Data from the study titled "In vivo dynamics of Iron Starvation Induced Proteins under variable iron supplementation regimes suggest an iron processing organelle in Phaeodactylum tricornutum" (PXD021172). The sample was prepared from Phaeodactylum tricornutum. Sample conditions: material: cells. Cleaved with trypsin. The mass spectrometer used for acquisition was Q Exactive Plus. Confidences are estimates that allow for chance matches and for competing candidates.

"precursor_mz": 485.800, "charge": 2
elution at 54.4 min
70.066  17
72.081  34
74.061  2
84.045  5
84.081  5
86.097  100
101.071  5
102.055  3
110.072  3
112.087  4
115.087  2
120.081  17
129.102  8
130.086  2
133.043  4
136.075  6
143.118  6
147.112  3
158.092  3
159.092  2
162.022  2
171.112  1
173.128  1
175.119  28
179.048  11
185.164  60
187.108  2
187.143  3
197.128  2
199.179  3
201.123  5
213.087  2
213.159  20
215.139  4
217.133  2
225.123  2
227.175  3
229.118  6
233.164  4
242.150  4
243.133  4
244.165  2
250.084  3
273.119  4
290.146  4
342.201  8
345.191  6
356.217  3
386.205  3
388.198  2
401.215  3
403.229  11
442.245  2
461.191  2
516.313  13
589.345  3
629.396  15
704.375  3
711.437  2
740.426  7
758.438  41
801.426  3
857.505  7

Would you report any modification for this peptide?
No, none to report.

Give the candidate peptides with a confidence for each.
LVELLLDR
Confidence: almost certain
Lower-ranked matches: n/a

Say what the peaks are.
175.119 is y1, 290.146 is y2, 403.229 is y3, 516.313 is y4, 629.396 is y5, 758.438 is y6, 857.505 is y7, 213.159 is b2, 342.201 is b3, 158.092 is y1-NH3, 273.119 is y2-NH3, 386.205 is y3-NH3, 740.426 is y6-H2O, 185.164 is a2, 199.179 is LL-CO internal, 201.123 is VE-CO internal, 215.139 is EL-CO internal, 225.123 is EL-H2O internal, 227.175 is LL internal, 229.118 is VE internal, 243.133 is EL internal, 356.217 is ELL internal, 72.081 is imm(V), 84.045 is imm(E-H2O), 86.097 is imm(L/I), 102.055 is imm(E), 112.087 is imm(R-NH3)

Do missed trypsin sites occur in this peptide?
No missed cleavages.

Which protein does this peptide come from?
Uncharacterized protein (PHATRDRAFT_49426, B7GAJ6), residues 393 to 400.

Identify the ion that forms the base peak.
m/z 86.097 represents imm(L/I), namely the immonium ion of leucine or isoleucine.

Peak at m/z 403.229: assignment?
m/z 403.229 is identified as y3, representing the last 3 residues (LDR), charge 1+.